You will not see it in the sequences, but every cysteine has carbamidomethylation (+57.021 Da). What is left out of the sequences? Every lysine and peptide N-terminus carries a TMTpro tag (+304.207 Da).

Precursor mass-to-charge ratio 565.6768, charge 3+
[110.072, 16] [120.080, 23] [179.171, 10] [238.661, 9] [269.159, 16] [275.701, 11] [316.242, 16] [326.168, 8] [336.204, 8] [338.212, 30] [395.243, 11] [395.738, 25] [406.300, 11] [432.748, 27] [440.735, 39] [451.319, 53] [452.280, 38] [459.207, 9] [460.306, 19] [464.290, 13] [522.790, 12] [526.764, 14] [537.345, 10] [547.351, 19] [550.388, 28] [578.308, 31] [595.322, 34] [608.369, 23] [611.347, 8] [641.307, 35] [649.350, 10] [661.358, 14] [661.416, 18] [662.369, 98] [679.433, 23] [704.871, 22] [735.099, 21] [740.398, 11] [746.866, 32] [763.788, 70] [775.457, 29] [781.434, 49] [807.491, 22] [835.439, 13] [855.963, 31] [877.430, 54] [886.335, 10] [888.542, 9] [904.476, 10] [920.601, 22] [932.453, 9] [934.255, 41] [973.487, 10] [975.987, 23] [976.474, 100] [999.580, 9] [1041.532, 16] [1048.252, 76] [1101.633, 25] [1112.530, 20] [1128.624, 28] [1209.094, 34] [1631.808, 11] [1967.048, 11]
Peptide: LEDILQEVK
Certainty: 0.99
Modified residues: only the fixed ones; Calculated monoisotopic mass: 1694.0111 Da; Share of listed intensity explained: 26%; Cleavages seen: 7 of 8; Protein match: Isoform 3 of Kinesin-like protein KIF1B (KIF1B, O60333-3); Location: 826-834; Taxon: Homo sapiens; Measured neutral mass: 1694.009 Da
Explained peaks:
- y_2++, 275.70
- y_4-H2O++, 395.24
- y_4-NH3++, 395.74
- y_1, 451.32
- y_5-NH3++, 452.28
- b_2, 547.35
- y_2, 550.39
- y_3-H2O, 661.42
- b_3, 662.37
- y_3, 679.43
- b_4, 775.46
- y_4, 807.49
- b_5, 888.54
- b_6-NH3, 999.58
- b_7-NH3, 1128.62

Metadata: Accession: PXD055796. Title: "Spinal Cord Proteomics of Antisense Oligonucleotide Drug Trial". Organism of origin: Homo sapiens. Conditions of this sample: run type: fraction series; material: spinal cord tissue; extract: high-pH reversed-phase peptide fraction; fraction: 86. The protein sample was treated with trypsin for digestion. Recorded with HCD fragmentation (instrument: Orbitrap Astral).